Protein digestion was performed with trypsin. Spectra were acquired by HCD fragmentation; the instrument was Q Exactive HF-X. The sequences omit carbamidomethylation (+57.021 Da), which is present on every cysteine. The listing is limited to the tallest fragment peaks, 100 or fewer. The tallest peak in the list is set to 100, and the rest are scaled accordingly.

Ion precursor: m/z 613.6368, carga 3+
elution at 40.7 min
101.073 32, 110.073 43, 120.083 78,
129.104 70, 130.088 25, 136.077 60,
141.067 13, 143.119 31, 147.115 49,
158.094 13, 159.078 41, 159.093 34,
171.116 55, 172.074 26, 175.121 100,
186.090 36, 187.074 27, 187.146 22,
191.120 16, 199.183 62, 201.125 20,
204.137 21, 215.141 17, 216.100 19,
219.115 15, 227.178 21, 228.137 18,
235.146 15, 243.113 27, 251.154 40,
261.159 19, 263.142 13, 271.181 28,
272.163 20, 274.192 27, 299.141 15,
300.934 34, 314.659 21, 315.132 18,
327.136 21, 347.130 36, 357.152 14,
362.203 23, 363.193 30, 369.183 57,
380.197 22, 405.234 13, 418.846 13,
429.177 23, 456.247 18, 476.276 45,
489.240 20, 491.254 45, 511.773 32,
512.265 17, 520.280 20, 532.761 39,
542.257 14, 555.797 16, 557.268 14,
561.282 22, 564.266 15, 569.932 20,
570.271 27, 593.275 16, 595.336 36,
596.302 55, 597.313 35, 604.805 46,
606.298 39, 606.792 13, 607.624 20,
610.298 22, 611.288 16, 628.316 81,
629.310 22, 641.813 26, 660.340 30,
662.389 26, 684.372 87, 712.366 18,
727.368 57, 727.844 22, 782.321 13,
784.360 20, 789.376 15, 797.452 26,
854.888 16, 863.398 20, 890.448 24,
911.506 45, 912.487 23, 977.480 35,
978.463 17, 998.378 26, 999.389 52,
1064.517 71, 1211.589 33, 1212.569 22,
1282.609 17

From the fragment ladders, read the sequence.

Converting the precursor at m/z 613.6368 (3+) to neutral mass gives 1837.889 Da.

y series read C-terminus first; origin at water plus a proton (19.018):
y1 147.115: +128.097 = K
y2 261.159: +114.044 = N
y3 362.203: +101.044 = T
y4 491.254: +129.051 = E
y6 727.368: +236.114 = perhaps H + V (order unknown)
y7 890.448: +163.080 = Y
y8 977.480: +87.032 = S
y9 1064.517: +87.037 = S
y11 1282.609: +218.092 = perhaps A + F, or A + M(+15.99), or M + S (order unknown)
From the last y ion to the intact peptide (MH+): 556.29 = a gap, left open

Reading from the N-terminal end, the b series starts at a proton (1.007):
b2 171.116: +170.109 = perhaps A + V, or G + L/I (order unknown)
b3 272.163: +101.047 = T
b(n) 557.268: +285.105 = a gap, left open
b(n) 628.316: +71.048 = A
b(n) 1211.589: +583.273 = a gap, left open

From b 628.316, y 1064.517 and the neutral mass: 147.07 = F
From b 1211.589, y 727.368 and the neutral mass: 99.05 = V
From b 1211.589, y 491.254 and the neutral mass: 137.06 = H

Combined: [170.109]T[285.105]AFSSYVHETNK. These steps give only the mass of each gap.

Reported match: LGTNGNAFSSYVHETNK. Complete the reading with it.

LG weighs 170.106, for the gap of 170.109.
NGN weighs 285.107, for the gap of 285.105.
Total: 1837.859 Da calculated, 1837.889 Da from the precursor.

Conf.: secure
Fragment matches:
- 110.07: imm(H)
- 120.08: imm(F)
- 129.10: y1-H2O
- 130.09: y1-NH3
- 136.08: imm(Y)
- 143.12: a2
- 147.12: y1
- 171.12: b2
- 243.11: GNA internal
- 261.16: y2
- 272.16: b3
- 314.66: y5(2+)
- 362.20: y3
- 369.18: b4-NH3
- 489.24: y8(2+)
- 491.25: y4
- 532.76: y9(2+)
- 557.27: b6
- 606.30: y10(2+)
- 607.62: prec-H2O(3+)
- 610.30: b7-H2O
- 611.29: b7-NH3
- 628.32: b7
- 641.81: y11(2+)
- 727.37: y6
- 784.36: y14(2+)
- 854.89: y16-NH3(2+)
- 863.40: y16(2+)
- 890.45: y7
- 977.48: y8
- 1064.52: y9
- 1211.59: b12
- 1282.61: y11